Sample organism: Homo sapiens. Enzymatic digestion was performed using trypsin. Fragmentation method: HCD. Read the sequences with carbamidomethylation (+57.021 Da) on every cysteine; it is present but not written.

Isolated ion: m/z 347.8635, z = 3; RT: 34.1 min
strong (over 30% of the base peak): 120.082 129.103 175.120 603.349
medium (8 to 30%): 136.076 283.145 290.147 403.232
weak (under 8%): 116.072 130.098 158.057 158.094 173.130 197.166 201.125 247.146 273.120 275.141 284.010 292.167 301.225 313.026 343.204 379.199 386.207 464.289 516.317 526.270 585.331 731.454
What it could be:
- FYKSLIDR [almost certain]
Modified residues: none
Formula: C49H76N12O13
Error: +3.1 ppm
Cleavages seen: 5 of 7
Protein: Cerebral dopamine neurotrophic factor (CDNF, Q49AH0)
Protein positions: 47-54
Organism: Homo sapiens
Annotated peaks: {"y1": 175.120, "y2": 290.147, "y3": 403.232, "y4": 516.317, "y5": 603.349, "b4": 526.270, "y1-NH3": 158.094, "y2-NH3": 273.120, "y3-NH3": 386.207, "a2": 283.145, "int SL-CO": 173.130, "int SL": 201.125, "int YK": 292.167, "int YKS": 379.199, "F immonium": 120.082, "Y immonium": 136.076}